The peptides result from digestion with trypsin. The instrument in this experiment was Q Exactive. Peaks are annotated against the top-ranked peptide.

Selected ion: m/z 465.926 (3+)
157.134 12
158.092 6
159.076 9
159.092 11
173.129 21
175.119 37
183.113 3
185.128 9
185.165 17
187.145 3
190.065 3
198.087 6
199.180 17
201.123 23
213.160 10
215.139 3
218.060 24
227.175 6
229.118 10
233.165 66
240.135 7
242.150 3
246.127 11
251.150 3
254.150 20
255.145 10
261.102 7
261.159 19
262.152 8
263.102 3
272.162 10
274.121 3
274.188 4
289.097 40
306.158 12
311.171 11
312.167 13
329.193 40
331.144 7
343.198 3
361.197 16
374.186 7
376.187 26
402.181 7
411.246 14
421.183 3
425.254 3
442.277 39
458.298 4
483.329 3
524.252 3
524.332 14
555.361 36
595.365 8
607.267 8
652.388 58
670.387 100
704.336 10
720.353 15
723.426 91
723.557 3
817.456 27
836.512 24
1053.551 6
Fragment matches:
- y1 +R, 175.12
- y2 +V, 274.19
- y3 +H, 411.25
- y4 +L, 524.33
- y5 +A, 595.37
- y6 +G, 652.39
- y7 +A, 723.43
- y8 +I, 836.51
- y10 +GC(cam), 1053.55
- b2 +AS, 159.08
- b3 +I, 272.16
- b4 +A, 343.20
- y1-NH3, 158.09
- b3-H2O, 254.15
- int. IAG, 242.15
- int. AGC(cam), 289.10
- int. GC(cam)I, 331.14
- int. IAGC(cam), 402.18
First choice: ASIAGC(cam)IAGALHVR
ID confidence: 99%
Modified residues: carbamidomethylation on C6 | Calculated mass: 1394.7453 Da | Bond coverage: 11 of 13 | Precursor neutral mass: 1394.756 Da | Order taken from the database: A1-S2, G5-C6